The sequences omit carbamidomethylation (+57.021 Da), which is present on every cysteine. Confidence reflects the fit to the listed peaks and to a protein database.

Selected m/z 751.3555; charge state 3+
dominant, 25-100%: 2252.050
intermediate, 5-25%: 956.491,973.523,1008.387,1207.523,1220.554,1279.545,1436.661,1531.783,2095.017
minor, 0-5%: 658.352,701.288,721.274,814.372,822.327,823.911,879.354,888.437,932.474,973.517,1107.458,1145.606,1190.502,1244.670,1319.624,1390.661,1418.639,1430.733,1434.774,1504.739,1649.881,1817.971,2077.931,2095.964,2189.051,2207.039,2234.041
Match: (fo)-EYREDTGEVTAPGASQTTRR
Confidence: 85%
Monoisotopic mass: 2251.0465 Da
Precursor error: -0.8 ppm
Share of listed intensity explained: 74%
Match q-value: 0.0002
Stretches of unproven order: Y2-R3, T10-A11, P12-R19
Peaks accounted for: 721.274: b5, 822.327: b6, 823.911: y16^2+, 879.354: b7, 888.437: y17^2+, 956.491: y9-NH3, 973.517: y9, 1008.387: b8, 1107.458: b9, 1145.606: y11, 1190.502: b10-H2O, 1244.670: y12, 1279.545: b11, 1430.733: y14, 1531.783: y15, 2077.931: b19, 2095.017: y19, 2252.050: p

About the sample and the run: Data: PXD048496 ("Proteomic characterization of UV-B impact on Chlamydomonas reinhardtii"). Origin (species): Chlamydomonas reinhardtii. Conditions of this sample: material: cells, membrane-enriched pellet; treatment: UV-B; time: 16 h; medium: High Salt Medium. Protein digestion was performed with trypsin. Recorded on Q Exactive HF.